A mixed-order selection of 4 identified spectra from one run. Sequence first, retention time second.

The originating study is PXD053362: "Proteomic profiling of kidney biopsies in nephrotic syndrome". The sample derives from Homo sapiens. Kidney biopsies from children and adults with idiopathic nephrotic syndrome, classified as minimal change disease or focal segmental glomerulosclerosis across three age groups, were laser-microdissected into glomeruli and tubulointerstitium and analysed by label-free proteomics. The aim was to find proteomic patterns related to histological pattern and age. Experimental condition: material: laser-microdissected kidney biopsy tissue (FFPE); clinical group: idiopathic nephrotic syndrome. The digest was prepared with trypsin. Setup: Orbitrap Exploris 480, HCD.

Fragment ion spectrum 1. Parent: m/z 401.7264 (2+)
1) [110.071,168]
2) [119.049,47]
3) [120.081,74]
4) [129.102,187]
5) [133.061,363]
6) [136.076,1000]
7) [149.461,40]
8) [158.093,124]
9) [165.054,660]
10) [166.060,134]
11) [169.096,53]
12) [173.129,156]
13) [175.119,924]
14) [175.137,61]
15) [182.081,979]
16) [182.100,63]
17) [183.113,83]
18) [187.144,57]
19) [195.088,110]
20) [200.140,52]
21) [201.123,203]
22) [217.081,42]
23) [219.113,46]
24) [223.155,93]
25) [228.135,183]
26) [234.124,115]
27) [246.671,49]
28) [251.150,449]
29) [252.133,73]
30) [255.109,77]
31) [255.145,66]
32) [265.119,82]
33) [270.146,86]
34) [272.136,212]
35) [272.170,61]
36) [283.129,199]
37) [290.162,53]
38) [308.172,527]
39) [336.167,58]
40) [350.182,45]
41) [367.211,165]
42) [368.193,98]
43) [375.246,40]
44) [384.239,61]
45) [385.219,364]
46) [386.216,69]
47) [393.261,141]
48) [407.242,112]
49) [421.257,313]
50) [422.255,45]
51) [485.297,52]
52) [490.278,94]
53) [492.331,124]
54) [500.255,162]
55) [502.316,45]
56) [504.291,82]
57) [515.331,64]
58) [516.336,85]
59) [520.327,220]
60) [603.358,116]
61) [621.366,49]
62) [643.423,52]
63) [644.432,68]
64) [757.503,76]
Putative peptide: LHGLVTY
Probability: 95%
Fragment ions: {"imm H": 110.071, "imm Y": 136.076, "y1": 182.081, "a2": 223.155, "b2": 251.150, "y2-H2O": 265.119, "y2": 283.129, "b3-H2O": 290.162, "b3": 308.172, "a4": 393.261, "internal HGLV": 407.242, "b4": 421.257, "a5": 492.331, "b5-H2O": 502.316, "b5": 520.327, "b6-H2O": 603.358, "b6": 621.366}
Recorded at 42.9 min

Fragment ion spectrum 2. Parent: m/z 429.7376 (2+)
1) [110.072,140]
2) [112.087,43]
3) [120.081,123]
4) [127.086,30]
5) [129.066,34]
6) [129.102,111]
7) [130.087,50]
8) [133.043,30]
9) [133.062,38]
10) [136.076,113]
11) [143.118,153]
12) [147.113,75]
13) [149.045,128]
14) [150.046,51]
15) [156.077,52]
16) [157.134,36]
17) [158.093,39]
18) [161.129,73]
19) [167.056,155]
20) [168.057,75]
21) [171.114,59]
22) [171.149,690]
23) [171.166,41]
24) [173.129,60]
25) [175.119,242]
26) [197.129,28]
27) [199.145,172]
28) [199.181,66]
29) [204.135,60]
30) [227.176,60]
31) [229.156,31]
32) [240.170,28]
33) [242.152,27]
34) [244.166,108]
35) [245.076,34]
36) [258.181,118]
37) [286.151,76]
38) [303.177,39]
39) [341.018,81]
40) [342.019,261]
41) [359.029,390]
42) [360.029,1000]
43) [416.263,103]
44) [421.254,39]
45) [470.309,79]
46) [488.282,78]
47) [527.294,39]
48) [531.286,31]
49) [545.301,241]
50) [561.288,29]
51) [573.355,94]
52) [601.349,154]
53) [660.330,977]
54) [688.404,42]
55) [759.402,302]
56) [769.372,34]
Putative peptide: VVDEIQR
Probability: 99%
Fragment ions: {"imm R-NH3": 112.087, "y1-NH3": 158.093, "a2": 171.149, "y1": 175.119, "b2": 199.145, "y2-NH3": 286.151, "y2": 303.177, "y3": 416.263, "y4-H2O": 527.294, "y4": 545.301, "y5": 660.330, "y6": 759.402}
Recorded at 27.5 min

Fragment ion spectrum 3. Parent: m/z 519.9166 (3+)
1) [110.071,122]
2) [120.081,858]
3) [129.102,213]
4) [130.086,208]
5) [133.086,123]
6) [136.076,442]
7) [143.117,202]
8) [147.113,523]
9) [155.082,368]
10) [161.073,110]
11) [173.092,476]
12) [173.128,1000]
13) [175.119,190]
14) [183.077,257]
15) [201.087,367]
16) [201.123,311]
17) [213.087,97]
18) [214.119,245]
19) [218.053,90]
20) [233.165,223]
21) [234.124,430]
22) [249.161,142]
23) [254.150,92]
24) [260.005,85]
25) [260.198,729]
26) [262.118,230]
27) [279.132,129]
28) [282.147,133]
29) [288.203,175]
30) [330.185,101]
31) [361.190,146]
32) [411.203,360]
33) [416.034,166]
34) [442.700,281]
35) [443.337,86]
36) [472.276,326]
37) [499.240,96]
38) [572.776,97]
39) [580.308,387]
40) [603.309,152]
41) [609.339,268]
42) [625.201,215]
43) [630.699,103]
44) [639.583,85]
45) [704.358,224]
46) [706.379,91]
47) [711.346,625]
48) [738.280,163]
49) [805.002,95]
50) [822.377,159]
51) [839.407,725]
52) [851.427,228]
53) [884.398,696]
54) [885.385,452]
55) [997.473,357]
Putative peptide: EAVNFIC[Carbamidomethyl]DHPDIK
Probability: 99%
Fragment ions: {"imm H": 110.071, "imm F": 120.081, "y1-H2O": 129.102, "y1-NH3": 130.086, "y1": 147.113, "a2": 173.092, "b2-H2O": 183.077, "b2": 201.087, "y2": 260.198, "b3-H2O": 282.147, "y7^2+": 442.700, "y4": 472.276, "y8^2+": 499.240, "y9^2+": 572.776, "y5": 609.339, "y7": 884.398, "y8": 997.473}
Recorded at 51.6 min

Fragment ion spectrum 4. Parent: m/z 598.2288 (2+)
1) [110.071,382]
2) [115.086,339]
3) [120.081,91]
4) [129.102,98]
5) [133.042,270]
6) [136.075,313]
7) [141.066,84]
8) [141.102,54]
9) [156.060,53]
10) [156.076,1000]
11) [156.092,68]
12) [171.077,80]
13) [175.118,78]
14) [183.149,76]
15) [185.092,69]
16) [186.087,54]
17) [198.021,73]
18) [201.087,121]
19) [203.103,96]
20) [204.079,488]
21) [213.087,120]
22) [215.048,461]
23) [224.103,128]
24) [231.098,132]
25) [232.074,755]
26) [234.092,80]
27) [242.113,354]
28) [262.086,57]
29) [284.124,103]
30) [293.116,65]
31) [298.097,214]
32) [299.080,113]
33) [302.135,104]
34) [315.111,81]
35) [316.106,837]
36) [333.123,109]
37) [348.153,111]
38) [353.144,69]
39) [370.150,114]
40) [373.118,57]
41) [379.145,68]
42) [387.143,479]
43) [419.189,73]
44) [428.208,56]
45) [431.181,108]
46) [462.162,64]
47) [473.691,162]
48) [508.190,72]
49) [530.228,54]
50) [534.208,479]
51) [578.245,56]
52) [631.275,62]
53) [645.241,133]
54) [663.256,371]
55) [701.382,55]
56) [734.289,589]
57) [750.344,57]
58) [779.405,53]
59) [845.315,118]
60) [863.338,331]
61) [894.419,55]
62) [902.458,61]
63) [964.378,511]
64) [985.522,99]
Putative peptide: AC[Carbamidomethyl]TEAEFAC[Carbamidomethyl]H
Probability: 99%
Fragment ions: {"imm H": 110.071, "imm F": 120.081, "imm C(cam)": 133.042, "y1": 156.076, "internal EA": 201.087, "internal TE-CO": 203.103, "a2": 204.079, "internal TE-H2O": 213.087, "internal TE": 231.098, "b2": 232.074, "internal C[Carbamidomethyl]T-CO": 234.092, "internal C[Carbamidomethyl]T": 262.086, "internal TEA-H2O": 284.124, "y2-H2O": 298.097, "internal TEA": 302.135, "b3-H2O": 315.111, "y2": 316.106, "b3": 333.123, "internal AEF": 348.153, "internal FAC[Carbamidomethyl]": 379.145, "y3": 387.143, "internal AEFA": 419.189, "b4": 462.162, "y8-H2O^2+": 473.691, "y4": 534.208, "y5-H2O": 645.241, "y5": 663.256, "y6": 734.289, "y7-H2O": 845.315, "y7": 863.338, "y8": 964.378}
Recorded at 31.9 min